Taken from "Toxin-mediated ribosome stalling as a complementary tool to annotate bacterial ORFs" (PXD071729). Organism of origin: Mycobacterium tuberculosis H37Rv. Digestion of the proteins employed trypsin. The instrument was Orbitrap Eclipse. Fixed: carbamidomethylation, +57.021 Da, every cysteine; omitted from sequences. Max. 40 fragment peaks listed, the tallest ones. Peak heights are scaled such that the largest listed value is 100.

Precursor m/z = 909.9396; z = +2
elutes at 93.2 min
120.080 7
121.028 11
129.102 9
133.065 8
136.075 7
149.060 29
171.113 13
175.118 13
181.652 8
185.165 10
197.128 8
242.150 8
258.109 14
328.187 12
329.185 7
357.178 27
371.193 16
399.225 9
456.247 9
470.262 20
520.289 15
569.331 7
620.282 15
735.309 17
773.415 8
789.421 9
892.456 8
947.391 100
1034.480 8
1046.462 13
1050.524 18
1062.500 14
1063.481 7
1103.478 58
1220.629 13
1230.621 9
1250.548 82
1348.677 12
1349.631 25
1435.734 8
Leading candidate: VLDAAVFGVPDDEMGQR
Estimated probability: 99%
Modified residues: none; Formula: C78H123N21O27S; Calculated mass: 1817.8618 Da; Explained intensity: 68%; Bonds covered: 10 of 16; From protein: Probable fatty-acid-CoA ligase FadD4 (Fatty-acid-CoA synthetase) (Fatty-acid-CoA synthase) (fadD4, P96396); Taxon: Mycobacterium tuberculosis; Measured neutral mass: 1817.865 Da
Fragment ions: immonium F (120.080), y1+ (175.118), a2+ (185.165), VP internal (197.128), AAV internal (242.150), DAA internal (258.109), b3+ (328.187), DAAV internal (357.178), LDAA internal (371.193), b4+ (399.225), b5+ (470.262), b6+ (569.331), y5+ (620.282), y6+ (735.309), b8+ (773.415), y8+ (947.391), y9+ (1046.462), y10+ (1103.478), y11+ (1250.548), y12+ (1349.631)
Probable second peptide in the scan: VAVLSGAGISAESGVPTFR (2+), giving b2+ (171.113), y4+ (520.289), y8+ (892.456), y10+ (1050.524), y12+ (1220.629)